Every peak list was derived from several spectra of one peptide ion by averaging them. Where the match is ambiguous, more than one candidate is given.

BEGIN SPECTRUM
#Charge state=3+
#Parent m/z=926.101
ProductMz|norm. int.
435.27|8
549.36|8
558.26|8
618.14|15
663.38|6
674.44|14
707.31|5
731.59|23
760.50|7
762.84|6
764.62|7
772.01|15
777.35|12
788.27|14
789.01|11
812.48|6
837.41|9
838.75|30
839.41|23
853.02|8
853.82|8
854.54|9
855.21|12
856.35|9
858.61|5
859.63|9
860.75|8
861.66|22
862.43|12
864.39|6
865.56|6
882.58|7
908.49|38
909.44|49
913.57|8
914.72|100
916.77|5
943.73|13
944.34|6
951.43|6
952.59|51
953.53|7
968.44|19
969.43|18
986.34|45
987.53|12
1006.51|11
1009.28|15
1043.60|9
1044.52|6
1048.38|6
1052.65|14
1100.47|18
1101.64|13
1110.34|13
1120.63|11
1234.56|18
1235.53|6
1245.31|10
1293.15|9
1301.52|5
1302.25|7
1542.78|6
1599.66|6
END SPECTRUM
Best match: SINNEDSLINTNNLNNNDNNNFLR
Match confidence: 99%
Monoisotopic mass: 2775.2808 Da
Share of listed intensity explained: 48%
Bond coverage: 18 of 23
Peak labels: y3 435.27, y4 549.36, y5 663.38, y6 777.35, y8 1006.51, y9 1120.63, y10 1234.56, y11++ 674.44, y12++ 731.59, y13++ 788.27, y14++ 838.75, y16++ 952.59, y17++ 1009.28, y18++ 1052.65, y19++ 1110.34, b5 558.26, b9 986.34, b10 1100.47, b14 1542.78, b14++ 772.01, b22++ 1245.31, b23++ 1301.52, y18-H2O++ 1043.60, b8-H2O 855.21, b9-H2O 968.44, b14-H2O++ 762.84, b19-H2O++ 1048.38, b9 isotope 987.53, b10 isotope 1101.64, y10 isotope 1235.53

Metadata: Sample source (organism): Plasmodium falciparum. Tandem mass spectra were obtained by CID. Fragment tolerance: 0.5 m/z.